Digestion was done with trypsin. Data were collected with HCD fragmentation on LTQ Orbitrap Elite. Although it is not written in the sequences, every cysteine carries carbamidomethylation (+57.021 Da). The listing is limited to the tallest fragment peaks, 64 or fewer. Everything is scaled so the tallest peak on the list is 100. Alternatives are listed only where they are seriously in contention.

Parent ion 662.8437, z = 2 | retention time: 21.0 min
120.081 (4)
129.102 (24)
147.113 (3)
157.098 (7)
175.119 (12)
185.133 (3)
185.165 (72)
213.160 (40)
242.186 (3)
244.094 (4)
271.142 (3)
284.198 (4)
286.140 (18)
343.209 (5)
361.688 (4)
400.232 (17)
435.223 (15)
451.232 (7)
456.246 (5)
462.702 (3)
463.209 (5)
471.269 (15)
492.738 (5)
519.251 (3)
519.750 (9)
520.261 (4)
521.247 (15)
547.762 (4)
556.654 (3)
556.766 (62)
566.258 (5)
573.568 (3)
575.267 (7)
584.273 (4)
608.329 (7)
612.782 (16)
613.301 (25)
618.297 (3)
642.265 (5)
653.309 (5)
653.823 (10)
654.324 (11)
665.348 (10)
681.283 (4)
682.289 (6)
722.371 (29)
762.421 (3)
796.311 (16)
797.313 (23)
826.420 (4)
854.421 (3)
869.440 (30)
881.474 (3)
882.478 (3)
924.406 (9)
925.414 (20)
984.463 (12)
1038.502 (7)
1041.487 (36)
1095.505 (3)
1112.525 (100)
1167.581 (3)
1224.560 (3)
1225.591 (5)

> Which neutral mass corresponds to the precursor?
1323.673 Da, from (m/z − 1.00728) × 2.

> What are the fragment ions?
175.119 is y1; 343.209 is y3; 400.232 is y4; 471.269 is y5; 608.329 is y6; 665.348 is y7; 722.371 is y8; 361.688 is y8^2; 869.440 is y9; 435.223 is y9^2; 984.463 is y10; 492.738 is y10^2; 1041.487 is y11; 521.247 is y11^2; 1112.525 is y12; 556.766 is y12^2; 213.160 is b2; 284.198 is b3; 456.246 is b5; 854.421 is b9; 1095.505 is y12-NH3; 547.762 is y12-H2O^2; 185.165 is a2; 826.420 is a9; 654.324 is prec-NH3^2; 244.094 is int AGD; 120.081 is imm F

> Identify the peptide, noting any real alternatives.
VIAGDFGGHAGPAR (almost certain)

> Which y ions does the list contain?
y1, y3, y4, y5, y6, y7, y8, y9, y10, y11 and y12.

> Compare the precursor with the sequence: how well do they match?
The calculated m/z equals 662.8415; accordingly, the error equals +3.4 ppm.

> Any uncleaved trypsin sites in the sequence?
There are none.